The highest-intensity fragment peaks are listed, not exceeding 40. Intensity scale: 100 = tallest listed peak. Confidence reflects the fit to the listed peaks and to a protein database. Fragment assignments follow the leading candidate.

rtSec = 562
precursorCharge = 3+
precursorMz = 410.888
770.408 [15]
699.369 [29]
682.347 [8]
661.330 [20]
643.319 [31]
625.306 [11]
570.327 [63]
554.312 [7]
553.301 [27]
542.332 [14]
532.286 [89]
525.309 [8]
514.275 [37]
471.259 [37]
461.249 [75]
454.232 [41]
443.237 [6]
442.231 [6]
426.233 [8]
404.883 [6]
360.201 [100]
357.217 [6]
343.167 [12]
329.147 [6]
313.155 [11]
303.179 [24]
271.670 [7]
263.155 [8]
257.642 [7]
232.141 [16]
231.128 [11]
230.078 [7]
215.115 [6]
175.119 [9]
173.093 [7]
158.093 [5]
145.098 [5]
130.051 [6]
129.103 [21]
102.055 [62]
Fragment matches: {"y1 +R": 175.119, "y2 +G": 232.141, "y3 +A": 303.179, "y4 +G": 360.201, "y5 +T": 461.249, "y5++": 231.128, "y6 +A": 532.286, "y7 +E": 661.330, "b3 +KLD": 357.217, "b4 +N": 471.259, "b5 +V": 570.327, "b6 +E": 699.369, "b7 +A": 770.408, "y1-NH3": 158.093, "y2-NH3": 215.115, "y5-H2O": 443.237, "y6-H2O": 514.275, "y6-H2O++": 257.642, "y7-H2O": 643.319, "b4-NH3": 454.232, "b5-NH3": 553.301, "b6-NH3": 682.347, "a5": 542.332, "parent-H2O+++": 404.883, "internal AT-CO": 145.098, "internal AT": 173.093, "internal DN": 230.078, "internal DNV": 329.147, "internal LDNV": 442.231, "immonium E": 102.055}
Best candidate: KLDNVEATGAGR
Match confidence: 99%
Modified residues: none; Molecular formula: C50H87N17O19; Monoisotopic mass: 1229.6364 Da; Bonds covered: 9 of 11; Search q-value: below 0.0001; Measured neutral mass: 1229.642 Da; Order not fixed by the main ion series: K1-D3

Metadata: The study covers Nitratidesulfovibrio vulgaris str. Hildenborough and Methanococcus maripaludis S2. Protein cleavage by trypsin. Tandem mass spectra were obtained on Orbitrap Exploris 480 by means of HCD fragmentation.